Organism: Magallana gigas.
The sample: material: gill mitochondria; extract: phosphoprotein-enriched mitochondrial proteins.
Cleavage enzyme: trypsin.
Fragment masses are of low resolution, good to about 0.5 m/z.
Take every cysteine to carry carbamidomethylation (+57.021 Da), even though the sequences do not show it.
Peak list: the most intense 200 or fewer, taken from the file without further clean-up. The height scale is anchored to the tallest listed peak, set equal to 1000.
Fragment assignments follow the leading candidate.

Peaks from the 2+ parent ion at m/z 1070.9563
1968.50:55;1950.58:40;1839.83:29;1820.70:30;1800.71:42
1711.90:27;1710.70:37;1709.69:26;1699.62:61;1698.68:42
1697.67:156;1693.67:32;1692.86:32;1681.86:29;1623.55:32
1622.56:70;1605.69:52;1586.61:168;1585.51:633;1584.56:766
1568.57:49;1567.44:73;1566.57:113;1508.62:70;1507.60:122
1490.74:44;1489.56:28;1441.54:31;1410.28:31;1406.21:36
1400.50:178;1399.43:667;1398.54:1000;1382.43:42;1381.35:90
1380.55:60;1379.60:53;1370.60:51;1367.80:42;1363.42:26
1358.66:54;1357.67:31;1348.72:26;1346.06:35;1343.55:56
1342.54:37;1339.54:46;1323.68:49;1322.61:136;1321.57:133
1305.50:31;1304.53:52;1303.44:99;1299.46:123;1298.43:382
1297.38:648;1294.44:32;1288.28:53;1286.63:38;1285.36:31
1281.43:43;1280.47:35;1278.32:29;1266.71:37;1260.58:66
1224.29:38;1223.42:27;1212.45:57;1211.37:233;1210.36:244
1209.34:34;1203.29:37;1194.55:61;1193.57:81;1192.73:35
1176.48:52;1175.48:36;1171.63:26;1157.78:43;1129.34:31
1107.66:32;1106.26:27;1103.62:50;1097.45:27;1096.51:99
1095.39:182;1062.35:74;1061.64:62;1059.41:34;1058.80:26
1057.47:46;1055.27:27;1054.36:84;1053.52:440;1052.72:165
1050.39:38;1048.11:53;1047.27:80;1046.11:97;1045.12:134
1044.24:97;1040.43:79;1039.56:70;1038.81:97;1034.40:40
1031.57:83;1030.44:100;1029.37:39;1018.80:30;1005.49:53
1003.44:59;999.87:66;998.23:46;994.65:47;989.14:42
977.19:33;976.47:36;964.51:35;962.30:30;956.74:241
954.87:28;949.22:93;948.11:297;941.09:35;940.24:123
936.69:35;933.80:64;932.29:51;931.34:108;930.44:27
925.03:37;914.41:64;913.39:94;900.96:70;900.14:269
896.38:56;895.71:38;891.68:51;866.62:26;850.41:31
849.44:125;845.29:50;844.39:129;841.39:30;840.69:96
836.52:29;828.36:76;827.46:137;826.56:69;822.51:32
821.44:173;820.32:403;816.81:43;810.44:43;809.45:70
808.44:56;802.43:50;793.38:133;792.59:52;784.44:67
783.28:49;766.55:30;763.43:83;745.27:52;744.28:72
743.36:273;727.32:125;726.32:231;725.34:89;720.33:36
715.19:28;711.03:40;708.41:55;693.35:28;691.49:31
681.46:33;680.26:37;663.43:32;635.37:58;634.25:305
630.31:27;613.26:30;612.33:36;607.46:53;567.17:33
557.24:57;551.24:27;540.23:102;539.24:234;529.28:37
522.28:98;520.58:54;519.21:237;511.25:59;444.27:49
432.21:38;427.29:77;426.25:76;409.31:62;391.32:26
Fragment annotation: 432.21 y3, 519.21 y4, 634.25 y5, 763.43 y6, 820.32 y7, 1095.39 y9, 1210.36 y10, 1297.38 y11, 1398.54 y12, 1584.56 y13, 1697.67 y14, 849.44 y14++, 900.14 y15++, 444.27 b4, 557.24 b5, 743.36 b6, 844.39 b7, 1193.57 b10, 1321.57 b11, 1507.60 b13, 1622.56 b14, 1709.69 b15, 1280.47 y11-NH3, 1566.57 y13-H2O, 426.25 b4-H2O, 539.24 b5-H2O, 725.34 b6-H2O, 726.32 b6-NH3, 827.46 b7-NH3, 913.39 b8-H2O, 1029.37 b9-NH3, 1175.48 b10-H2O, 1176.48 b10-NH3, 1303.44 b11-H2O, 1489.56 b13-H2O, 1605.69 b14-NH3, 1820.70 b16-H2O, 529.28 a5, 931.34 b8 or y8-NH3, 635.37 y5 M+1, 727.32 b6-NH3 M+1, 744.28 b6 M+1, 821.44 y7 M+1, 828.36 b7-NH3 M+1, 845.29 b7 M+1, 1096.51 y9 M+1, 1194.55 b10 M+1, 1211.37 y10 M+1, 1298.43 y11 M+1, 1322.61 b11 M+1, 1399.43 y12 M+1, 1508.62 b13 M+1, 1567.44 y13-H2O M+1, 1585.51 y13 M+1, 1623.55 b14 M+1, 1698.68 y14 M+1
Best hit: DNLTLWTSDM(+15.99)QGEDSEQR (99%)
PTMs: oxidation on M10 | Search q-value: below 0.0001 | Measured neutral mass: 2139.898 Da